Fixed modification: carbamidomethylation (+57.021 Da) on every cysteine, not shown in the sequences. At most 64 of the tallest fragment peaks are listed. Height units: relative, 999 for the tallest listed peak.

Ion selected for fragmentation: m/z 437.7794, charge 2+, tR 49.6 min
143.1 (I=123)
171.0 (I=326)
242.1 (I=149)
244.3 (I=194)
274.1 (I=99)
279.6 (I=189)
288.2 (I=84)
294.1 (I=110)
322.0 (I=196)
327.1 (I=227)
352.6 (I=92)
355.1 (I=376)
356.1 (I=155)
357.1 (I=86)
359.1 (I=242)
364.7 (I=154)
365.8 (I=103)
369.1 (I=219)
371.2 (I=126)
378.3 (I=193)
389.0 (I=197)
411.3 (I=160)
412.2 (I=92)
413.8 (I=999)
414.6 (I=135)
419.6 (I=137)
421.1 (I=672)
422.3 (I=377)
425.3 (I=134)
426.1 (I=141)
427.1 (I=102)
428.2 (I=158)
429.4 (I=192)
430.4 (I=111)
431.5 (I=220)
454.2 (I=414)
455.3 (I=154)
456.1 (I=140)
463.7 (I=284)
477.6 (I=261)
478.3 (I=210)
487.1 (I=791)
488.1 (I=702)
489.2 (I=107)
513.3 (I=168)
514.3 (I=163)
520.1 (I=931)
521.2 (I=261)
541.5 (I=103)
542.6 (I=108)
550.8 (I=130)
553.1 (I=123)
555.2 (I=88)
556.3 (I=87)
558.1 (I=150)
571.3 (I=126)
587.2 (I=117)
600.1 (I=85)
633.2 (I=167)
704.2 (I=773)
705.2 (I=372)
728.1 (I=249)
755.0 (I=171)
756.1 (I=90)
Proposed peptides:
1. VAALVFVR	favoured
Peak identities:
ion	m/z
y4	520.1
y6	704.2
y3	421.1
b5	454.2
b4	355.1
y6 M+1	705.2
b2	171.0
y4 M+1	521.2
y5	633.2
b5 M+1	455.3
b3	242.1
y2	274.1
y6(2+)	352.6

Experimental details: Protease: trypsin. Peptides were fragmented with CID. Expect fragment mass errors of up to 0.5 m/z.